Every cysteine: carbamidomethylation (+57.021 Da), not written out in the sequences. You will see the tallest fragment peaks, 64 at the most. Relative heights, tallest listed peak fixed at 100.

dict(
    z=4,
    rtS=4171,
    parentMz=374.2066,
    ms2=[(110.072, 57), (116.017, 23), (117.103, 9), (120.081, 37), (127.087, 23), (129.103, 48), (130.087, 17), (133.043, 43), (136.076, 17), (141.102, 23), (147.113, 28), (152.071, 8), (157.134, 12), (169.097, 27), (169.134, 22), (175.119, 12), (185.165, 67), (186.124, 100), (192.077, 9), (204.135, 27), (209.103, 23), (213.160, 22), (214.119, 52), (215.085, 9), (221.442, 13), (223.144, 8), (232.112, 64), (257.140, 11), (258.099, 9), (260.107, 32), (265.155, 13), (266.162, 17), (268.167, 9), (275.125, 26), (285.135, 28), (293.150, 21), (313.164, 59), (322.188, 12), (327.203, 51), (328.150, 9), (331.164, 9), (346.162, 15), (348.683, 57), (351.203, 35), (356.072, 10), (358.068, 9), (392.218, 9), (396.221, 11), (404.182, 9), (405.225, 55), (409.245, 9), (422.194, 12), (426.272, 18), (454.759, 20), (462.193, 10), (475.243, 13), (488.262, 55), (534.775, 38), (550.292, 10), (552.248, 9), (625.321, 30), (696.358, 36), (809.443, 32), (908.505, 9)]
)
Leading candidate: NVLVCVLAHHFGK, 0.99
Calculated mass: 1492.7973 Da | Precursor mass error: +0.0 ppm | Share of listed intensity explained: 76% | Bond coverage: 11 of 12 | Source protein: Hemoglobin subunit beta (HBB, P68871) | Position in protein: 109-121 | Organism: Homo sapiens | Order taken from the database: N1-V2
Annotation: {"110.072": "immonium H", "120.081": "immonium F", "129.103": "y1-18", "130.087": "y1-17", "133.043": "immonium C(cam)", "147.113": "y1", "185.165": "VL-28 internal", "186.124": "a2", "204.135": "y2", "209.103": "AH internal", "213.160": "VL internal", "214.119": "b2", "232.112": "VC-28 internal", "257.140": "HF-28 internal", "260.107": "VC internal", "275.125": "HH internal", "285.135": "HF internal", "313.164": "y5^2", "322.188": "LAH internal", "327.203": "b3", "346.162": "AHH internal", "348.683": "y6^2", "351.203": "y3", "405.225": "y7^2", "409.245": "b4-17", "422.194": "HHF internal", "426.272": "b4", "454.759": "y8^2", "488.262": "y4", "534.775": "y9^2", "625.321": "y5", "696.358": "y6", "809.443": "y7", "908.505": "y8"}

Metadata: Sample origin: Homo sapiens. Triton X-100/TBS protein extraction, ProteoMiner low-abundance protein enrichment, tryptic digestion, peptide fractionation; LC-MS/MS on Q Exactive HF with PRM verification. Conditions of this sample: material: kidney tissue; method: LC-MS/MS, Q Exactive HF. Fragment ions were generated by HCD.